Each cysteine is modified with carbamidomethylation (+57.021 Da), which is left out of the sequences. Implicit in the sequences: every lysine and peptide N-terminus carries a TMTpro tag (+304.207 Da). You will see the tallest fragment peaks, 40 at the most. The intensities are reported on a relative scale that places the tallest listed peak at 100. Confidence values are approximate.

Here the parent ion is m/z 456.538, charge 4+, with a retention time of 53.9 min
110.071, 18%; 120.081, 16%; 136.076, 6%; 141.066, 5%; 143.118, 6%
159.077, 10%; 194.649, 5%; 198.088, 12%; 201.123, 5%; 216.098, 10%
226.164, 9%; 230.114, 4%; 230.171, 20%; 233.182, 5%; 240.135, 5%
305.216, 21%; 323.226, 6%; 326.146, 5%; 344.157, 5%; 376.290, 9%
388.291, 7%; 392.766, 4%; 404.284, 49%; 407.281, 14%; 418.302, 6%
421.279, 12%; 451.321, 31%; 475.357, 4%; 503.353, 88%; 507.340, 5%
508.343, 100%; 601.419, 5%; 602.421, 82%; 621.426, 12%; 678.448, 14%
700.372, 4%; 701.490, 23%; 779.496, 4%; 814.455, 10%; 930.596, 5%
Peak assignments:
- y1+, 451.321
- y1++, 226.164
- y2+, 508.343
- y3+, 621.426
- y4+, 678.448
- y5+, 779.496
- b1+, 404.284
- b2+, 503.353
- b3+, 602.421
- b4+, 701.490
- b7+, 930.596
- a1+, 376.290
- a2+, 475.357
- internal-TG-H2O, 141.066
- internal-TG, 159.077
- internal-NT-H2O, 198.088
- internal-VT, 201.123
- internal-NT, 216.098
- internal-TGA, 230.114
- internal-TGAN, 344.157
- cleaved tag, 305.216
Call: VVVVTGANTGIGK (99%)
PTMs: only the fixed ones | Elemental formula: C69[13C]14H145N17[15N]4O23 | Bond coverage: 10 of 12 | Organism: Homo sapiens | Observed mass: 1822.123 Da | Residues the ladder does not order: T5-A7

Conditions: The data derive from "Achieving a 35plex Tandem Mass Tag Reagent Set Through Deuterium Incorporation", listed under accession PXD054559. Taxonomy: Homo sapiens. Recorded for this sample: material: cells. Proteins were digested with trypsin. Fragmentation was carried out by HCD.